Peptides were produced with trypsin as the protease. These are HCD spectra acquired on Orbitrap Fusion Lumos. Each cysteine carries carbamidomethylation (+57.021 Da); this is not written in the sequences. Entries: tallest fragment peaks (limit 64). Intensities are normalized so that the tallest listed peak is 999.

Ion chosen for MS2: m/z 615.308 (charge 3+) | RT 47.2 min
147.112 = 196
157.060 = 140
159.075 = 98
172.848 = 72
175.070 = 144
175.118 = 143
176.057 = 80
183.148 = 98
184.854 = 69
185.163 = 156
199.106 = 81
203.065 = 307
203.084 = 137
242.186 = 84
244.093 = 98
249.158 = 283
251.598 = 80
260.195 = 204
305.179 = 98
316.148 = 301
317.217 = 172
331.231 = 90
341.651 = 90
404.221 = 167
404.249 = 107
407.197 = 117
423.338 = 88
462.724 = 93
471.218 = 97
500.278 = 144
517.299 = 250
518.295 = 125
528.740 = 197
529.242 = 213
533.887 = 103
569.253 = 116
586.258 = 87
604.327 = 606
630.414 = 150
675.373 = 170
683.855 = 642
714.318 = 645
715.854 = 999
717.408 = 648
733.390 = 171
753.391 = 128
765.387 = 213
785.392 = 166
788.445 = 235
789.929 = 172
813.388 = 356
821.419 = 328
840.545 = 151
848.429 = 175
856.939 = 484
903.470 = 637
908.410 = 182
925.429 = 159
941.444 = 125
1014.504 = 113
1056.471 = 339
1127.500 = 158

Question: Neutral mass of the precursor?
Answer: Using (m/z − 1.00728) × 3, the mass is 1842.902 Da.

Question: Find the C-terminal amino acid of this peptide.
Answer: Residue: lysine (K).

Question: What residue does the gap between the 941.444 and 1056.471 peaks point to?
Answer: The gap equals 115.027 and corresponds to aspartate (D), which has a residue mass of 115.027.

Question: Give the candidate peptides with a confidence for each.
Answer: MAERPEVQDALSAEGLK
Reliability: confident, 99%
Also possible: none close

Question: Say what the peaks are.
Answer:
y1 147.112
int(SA) 159.075
b2 203.084
y2-H2O 242.186
int(QD) 244.093
y2 260.195
y3 317.217
b7++ 407.197
y5 517.299
b9++ 528.740
b9++ 13C 529.242
int(PEVQD) 569.253
y6 604.327
b6 714.318
y7 717.408
a7 785.392
y8 788.445
b7 813.388
y15++ 821.419
y16-NH3++ 848.429
y16++ 856.939
y9 903.470
b8 941.444
y10-NH3 1014.504
b9 1056.471
b10 1127.500

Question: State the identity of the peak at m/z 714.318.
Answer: The peak at m/z 714.318 is assigned to b6, which represents the first 6 residues (MAERPE), charge 1+.